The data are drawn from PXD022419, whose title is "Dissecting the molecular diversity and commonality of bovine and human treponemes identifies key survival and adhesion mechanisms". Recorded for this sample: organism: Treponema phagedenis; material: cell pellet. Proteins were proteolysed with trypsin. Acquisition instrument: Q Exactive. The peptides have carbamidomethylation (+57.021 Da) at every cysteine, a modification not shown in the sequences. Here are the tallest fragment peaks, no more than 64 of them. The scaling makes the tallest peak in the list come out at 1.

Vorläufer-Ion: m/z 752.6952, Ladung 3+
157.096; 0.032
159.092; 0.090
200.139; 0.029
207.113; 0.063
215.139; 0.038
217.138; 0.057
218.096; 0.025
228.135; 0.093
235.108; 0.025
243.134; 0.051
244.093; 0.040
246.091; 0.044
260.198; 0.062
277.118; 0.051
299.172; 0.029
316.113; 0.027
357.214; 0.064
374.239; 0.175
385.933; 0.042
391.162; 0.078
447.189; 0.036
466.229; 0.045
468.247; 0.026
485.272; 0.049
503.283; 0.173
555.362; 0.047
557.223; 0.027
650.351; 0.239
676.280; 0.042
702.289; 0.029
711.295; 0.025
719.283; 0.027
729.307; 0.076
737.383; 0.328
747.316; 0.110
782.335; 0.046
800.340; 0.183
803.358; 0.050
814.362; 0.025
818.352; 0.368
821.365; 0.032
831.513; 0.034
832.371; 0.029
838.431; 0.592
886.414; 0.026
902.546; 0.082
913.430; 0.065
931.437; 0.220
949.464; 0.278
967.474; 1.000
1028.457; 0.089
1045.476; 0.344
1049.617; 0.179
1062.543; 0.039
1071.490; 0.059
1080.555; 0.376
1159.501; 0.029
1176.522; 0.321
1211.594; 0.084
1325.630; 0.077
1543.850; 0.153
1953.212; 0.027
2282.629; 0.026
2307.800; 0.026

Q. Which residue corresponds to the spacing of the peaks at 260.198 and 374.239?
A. The two peaks differ by 114.041; this matches asparagine (N), residue mass 114.043.

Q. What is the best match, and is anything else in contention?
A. VGSSTDEAALNMIETSFENLK, probability 0.99

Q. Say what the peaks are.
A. {"y8": 967.474, "y7": 838.431, "y9": 1080.555, "b9": 818.352, "b11": 1045.476, "y6": 737.383, "b12": 1176.522, "y8-H2O": 949.464, "y5": 650.351, "b10": 931.437, "b9-H2O": 800.340, "y3": 374.239, "y4": 503.283, "b8": 747.316, "internal LN": 228.135, "b11-NH3": 1028.457, "y10": 1211.594, "internal FEN": 391.162, "y11": 1325.630, "b8-H2O": 729.307, "b10-H2O": 913.430, "y3-NH3": 357.214, "internal SF-CO": 207.113, "y2": 260.198, "internal IE": 243.134, "internal FE": 277.118, "y4-H2O": 485.272, "internal NM": 246.091, "b7": 676.280, "internal EN": 244.093, "y9-H2O": 1062.543, "internal IE-CO": 215.139, "b2": 157.096, "internal LN-CO": 200.139, "internal ALN": 299.172, "b12-NH3": 1159.501, "internal DEA": 316.113, "internal SF": 235.108, "internal NM-CO": 218.096}

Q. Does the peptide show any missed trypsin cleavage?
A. No, none.

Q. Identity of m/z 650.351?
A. m/z 650.351 is due to y5, that is, the last 5 residues (FENLK), charge 1+.